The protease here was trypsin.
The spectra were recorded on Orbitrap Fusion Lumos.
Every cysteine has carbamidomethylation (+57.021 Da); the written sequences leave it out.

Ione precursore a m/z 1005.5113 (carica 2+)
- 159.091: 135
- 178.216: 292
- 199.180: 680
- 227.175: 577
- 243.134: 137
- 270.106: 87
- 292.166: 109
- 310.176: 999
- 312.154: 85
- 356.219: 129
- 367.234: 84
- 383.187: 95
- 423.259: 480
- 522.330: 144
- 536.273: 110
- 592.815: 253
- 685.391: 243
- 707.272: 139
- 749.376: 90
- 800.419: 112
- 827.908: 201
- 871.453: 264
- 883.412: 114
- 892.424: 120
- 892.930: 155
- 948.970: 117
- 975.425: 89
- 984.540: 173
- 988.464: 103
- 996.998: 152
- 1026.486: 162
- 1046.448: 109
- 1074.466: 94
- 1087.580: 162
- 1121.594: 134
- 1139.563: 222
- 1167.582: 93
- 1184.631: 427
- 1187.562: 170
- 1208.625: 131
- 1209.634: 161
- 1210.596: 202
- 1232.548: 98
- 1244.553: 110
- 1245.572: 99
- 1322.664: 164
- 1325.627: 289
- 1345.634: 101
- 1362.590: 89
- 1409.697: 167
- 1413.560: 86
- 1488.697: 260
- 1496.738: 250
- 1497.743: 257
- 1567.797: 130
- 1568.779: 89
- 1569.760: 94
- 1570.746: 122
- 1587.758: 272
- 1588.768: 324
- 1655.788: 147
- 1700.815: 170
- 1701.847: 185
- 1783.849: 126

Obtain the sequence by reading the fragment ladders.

The neutral mass of the precursor (m/z 1005.5113, 2+) is 2009.008 Da.

The y ladder begins at 19.018 (water plus a proton) and is read from the C-terminus:
y2 310.176: +291.158 = possibly K + Y (order not shown)
y3 423.259: +113.083 = L/I
y4 522.330: +99.071 = V
y5 685.391: +163.061 = Y
y6 800.419: +115.028 = D
y7 871.453: +71.034 = A
y8 984.540: +113.087 = L/I
y9 1121.594: +137.054 = H
y10 1208.625: +87.031 = S
y11 1322.664: +114.039 = N
y12 1409.697: +87.033 = S
y13 1496.738: +87.041 = S
y? 1783.849: +287.111 = possibly T + W (order not shown)
Going from the last y ion to the whole peptide (MH+): 226.17 = possibly L/I + L/I

b ions read from the N-terminal end; the starting point is a proton (1.007):
b2 227.175: +226.168 = possibly L/I + L/I
b3 356.219: +129.044 = E
b? 1026.486: +670.267 = residues not identified by this step
b? 1139.563: +113.077 = L/I
b? 1210.596: +71.033 = A
b? 1325.627: +115.031 = D
b? 1488.697: +163.070 = Y
b? 1587.758: +99.061 = V
Delta mass, final b ion to full peptide (MH+ minus water): 404.25 = residues not identified by this step

Across the two ladders, b 356.219 to the complement of y 1496.738: 158.07 = possibly A + S, or G + T (order not shown)

From these steps alone: {226.168}E{158.07}SSNSHLADYVL{291.158}. L stands for leucine or isoleucine, which have the same mass.

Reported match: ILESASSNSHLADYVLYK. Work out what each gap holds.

- IL: calculated 226.168, observed 226.168
- SA: calculated 158.069, observed 158.07
- YK: calculated 291.158, observed 291.158
The whole peptide comes to 2009.011 Da, against 2009.008 measured.

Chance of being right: 0.99
Ion assignments: 199.18 = a2; 227.18 = b2; 243.13 = internal LE; 292.17 = y2-H2O; 310.18 = y2; 356.22 = b3; 423.26 = y3; 522.33 = y4; 685.39 = y5; 800.42 = y6; 827.91 = y15^2; 871.45 = y7; 883.41 = y16-H2O^2; 892.42 = y16^2; 892.93 = y16^2 M+1; 948.97 = y17^2; 984.54 = y8; 997.00 = prec-NH3^2; 1026.49 = b10; 1121.59 = y9; 1139.56 = b11; 1208.63 = y10; 1209.63 = y10 M+1; 1210.60 = b12; 1322.66 = y11; 1325.63 = b13; 1409.70 = y12; 1488.70 = b14; 1496.74 = y13; 1497.74 = y13 M+1; 1567.80 = y14; 1569.76 = b15-H2O; 1570.75 = b15-NH3; 1587.76 = b15; 1588.77 = b15 M+1; 1783.85 = y16